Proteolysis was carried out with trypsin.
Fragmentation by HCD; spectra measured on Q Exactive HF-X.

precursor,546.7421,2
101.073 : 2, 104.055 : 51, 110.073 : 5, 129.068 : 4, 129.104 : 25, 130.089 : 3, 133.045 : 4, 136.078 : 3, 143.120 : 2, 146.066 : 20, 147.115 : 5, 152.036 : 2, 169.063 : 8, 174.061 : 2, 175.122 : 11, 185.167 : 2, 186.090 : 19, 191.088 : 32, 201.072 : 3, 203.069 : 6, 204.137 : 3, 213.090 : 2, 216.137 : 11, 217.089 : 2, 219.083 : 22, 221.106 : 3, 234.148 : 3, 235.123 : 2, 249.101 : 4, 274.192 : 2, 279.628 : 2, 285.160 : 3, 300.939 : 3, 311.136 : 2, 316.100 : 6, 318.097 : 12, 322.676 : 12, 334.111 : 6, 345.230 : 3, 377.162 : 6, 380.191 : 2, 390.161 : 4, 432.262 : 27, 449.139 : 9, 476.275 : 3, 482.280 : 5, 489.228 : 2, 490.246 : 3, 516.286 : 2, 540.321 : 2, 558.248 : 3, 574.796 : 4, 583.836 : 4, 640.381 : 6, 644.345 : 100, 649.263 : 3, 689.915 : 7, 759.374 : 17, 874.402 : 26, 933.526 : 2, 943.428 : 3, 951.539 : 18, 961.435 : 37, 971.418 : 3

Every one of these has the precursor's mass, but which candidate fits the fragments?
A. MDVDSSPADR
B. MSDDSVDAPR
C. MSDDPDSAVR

Chosen: C (MSDDPDSAVR).

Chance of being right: 0.99
What each peak is: 175.122 is y1; 274.192 is y2; 345.230 is y3; 432.262 is y4; 644.345 is y6; 322.676 is y6^2+; 759.374 is y7; 380.191 is y7^2+; 874.402 is y8; 961.435 is y9; 219.083 is b2; 334.111 is b3; 449.139 is b4; 943.428 is y9-H2O; 201.072 is b2-H2O; 316.100 is b3-H2O; 191.088 is a2; 203.069 is int(SD); 213.090 is int(DP); 318.097 is int(SDD); 104.055 is M immonium